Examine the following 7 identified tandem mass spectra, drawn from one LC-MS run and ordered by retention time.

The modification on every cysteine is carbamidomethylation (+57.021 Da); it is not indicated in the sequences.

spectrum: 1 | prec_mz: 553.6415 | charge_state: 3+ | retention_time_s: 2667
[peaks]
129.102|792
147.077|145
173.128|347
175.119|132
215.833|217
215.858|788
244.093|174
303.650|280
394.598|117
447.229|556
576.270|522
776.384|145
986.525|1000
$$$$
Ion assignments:
m/z 147.077: a2
m/z 175.119: y1
m/z 244.093: b3-H2O
m/z 447.229: y4
m/z 576.270: y5
m/z 776.384: y7
m/z 986.525: y9
Match: SSSIGIKPISIEGSQR
Conf.: fairly confident

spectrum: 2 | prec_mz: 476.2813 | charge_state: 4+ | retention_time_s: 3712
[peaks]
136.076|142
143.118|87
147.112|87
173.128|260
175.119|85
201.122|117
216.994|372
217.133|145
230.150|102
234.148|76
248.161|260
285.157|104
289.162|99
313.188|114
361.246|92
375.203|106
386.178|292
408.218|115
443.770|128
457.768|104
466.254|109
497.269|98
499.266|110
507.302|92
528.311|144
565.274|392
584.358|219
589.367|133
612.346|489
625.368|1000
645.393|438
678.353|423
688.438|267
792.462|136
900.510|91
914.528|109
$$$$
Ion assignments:
m/z 147.112: y1
m/z 230.150: y2-H2O
m/z 234.148: b4-NH3²⁺
m/z 248.161: y2
m/z 285.157: int(GLN)
m/z 361.246: y3
m/z 457.768: b8²⁺
m/z 507.302: b9²⁺
m/z 645.393: y6
m/z 792.462: y7
m/z 914.528: b8
Match: IKNKTESLVPFGLNITK
Conf.: fairly confident
Likely also present: RGGDILHLFENR (3+), giving y1 175.119, y2 289.162, b4 386.178, b5 499.266, y4 565.274, b6 612.346, y5 678.353

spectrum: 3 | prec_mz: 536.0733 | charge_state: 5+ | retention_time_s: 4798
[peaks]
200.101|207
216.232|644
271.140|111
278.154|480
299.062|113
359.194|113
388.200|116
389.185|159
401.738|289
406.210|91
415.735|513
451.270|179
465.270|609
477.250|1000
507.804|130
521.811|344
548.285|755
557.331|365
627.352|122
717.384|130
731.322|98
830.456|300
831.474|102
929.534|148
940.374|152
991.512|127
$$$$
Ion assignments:
m/z 200.101: int(AQ)
m/z 271.140: int(AAQ)
m/z 278.154: y2
m/z 359.194: b6²⁺
m/z 388.200: y3-H2O
m/z 389.185: y3-NH3
m/z 406.210: y3
m/z 415.735: b7²⁺
m/z 465.270: b8²⁺
m/z 477.250: y4
m/z 521.811: b9²⁺
m/z 548.285: y5
m/z 557.331: b10²⁺
m/z 717.384: b6
m/z 830.456: b7
m/z 929.534: b8
m/z 991.512: b18²⁺
Match: SKNHHLIVLAEGVMHGEEFAAQMK
Conf.: fairly confident

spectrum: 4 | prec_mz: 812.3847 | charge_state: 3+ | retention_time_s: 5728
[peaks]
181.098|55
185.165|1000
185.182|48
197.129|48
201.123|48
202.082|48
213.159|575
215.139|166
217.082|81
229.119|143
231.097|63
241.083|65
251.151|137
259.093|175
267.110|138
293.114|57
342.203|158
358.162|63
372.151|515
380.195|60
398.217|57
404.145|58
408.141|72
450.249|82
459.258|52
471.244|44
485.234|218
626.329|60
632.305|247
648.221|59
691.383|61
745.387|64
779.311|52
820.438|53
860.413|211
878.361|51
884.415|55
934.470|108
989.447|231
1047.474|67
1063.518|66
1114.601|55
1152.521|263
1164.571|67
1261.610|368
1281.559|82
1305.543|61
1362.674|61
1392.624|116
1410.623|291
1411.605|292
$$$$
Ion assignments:
m/z 215.139: a2
m/z 450.249: y4
m/z 691.383: y6
m/z 820.438: y7
m/z 934.470: y8
m/z 1063.518: y9
m/z 1164.571: y10
m/z 1261.610: y11
m/z 1362.674: y12
Match: ELATGFYYQTPTENEQLFGAR
Conf.: fairly confident
Likely also present: IVEEYEDLFLHES (2+), giving b2 213.159, b3 342.203, y3 372.151, b4 471.244, y4 485.234, y5 632.305, y6 745.387, y7 860.413, y9 1152.521, y10 1281.559

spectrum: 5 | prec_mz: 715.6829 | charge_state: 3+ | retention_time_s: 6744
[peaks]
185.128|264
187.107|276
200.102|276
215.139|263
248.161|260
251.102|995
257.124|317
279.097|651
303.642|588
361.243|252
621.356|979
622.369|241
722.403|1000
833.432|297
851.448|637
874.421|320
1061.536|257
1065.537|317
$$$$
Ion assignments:
m/z 200.102: int(QA)
m/z 215.139: int(LT)
m/z 248.161: y2
m/z 251.102: a2
m/z 279.097: b2
m/z 361.243: y3
m/z 621.356: y5
m/z 722.403: y6
m/z 833.432: y7-H2O
m/z 851.448: y7
m/z 1065.537: y9
Match: DYLNQADFIDVETPYLTK
Conf.: fairly confident

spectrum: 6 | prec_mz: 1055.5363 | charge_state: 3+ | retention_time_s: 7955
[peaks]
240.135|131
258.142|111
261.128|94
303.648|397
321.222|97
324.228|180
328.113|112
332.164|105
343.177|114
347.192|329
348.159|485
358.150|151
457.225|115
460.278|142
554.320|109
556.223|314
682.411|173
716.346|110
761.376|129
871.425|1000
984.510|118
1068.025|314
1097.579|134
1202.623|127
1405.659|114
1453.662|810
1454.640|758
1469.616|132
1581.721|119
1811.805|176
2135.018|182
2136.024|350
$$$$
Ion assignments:
m/z 258.142: y2-H2O
m/z 324.228: int(IPI)
m/z 343.177: int(WGV)
m/z 347.192: y3
m/z 348.159: b3
m/z 358.150: int(NWG)
m/z 460.278: y4
m/z 554.320: int(PILTE)
m/z 682.411: int(PILTEK)
m/z 761.376: b6
m/z 1068.025: y19²⁺
m/z 1202.623: y22²⁺
m/z 1453.662: y13
m/z 1581.721: y14
m/z 1811.805: y16
m/z 2135.018: y19
m/z 2136.024: y19 isotope
Match: SLM(ox)INWGVIPILTEKPASTDDMFEIAEK
Conf.: fairly confident

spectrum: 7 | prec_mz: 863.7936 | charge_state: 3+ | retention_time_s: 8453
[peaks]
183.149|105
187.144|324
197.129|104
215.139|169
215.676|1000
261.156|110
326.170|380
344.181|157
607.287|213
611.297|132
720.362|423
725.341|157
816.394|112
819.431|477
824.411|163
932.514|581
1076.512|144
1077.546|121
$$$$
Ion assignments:
m/z 187.144: a2
m/z 197.129: b2-H2O
m/z 215.139: b2
m/z 261.156: y2
m/z 326.170: b3-H2O
m/z 344.181: b3
m/z 607.287: y5
m/z 720.362: y6
m/z 819.431: y7
m/z 932.514: y8
Match: TLEYDLVPLDLGDNVIVIMNTNK
Conf.: fairly confident

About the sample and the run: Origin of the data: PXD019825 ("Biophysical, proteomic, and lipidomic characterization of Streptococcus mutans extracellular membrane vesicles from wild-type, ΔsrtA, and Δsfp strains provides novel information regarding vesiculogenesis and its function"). organism=Streptococcus mutans serotype C. Conditions of this sample: material: cytoplasmic membrane; medium: Terleckyj defined medium; genotype: sfp deletion. Proteolysis was carried out with trypsin. The spectra were recorded on Q Exactive HF.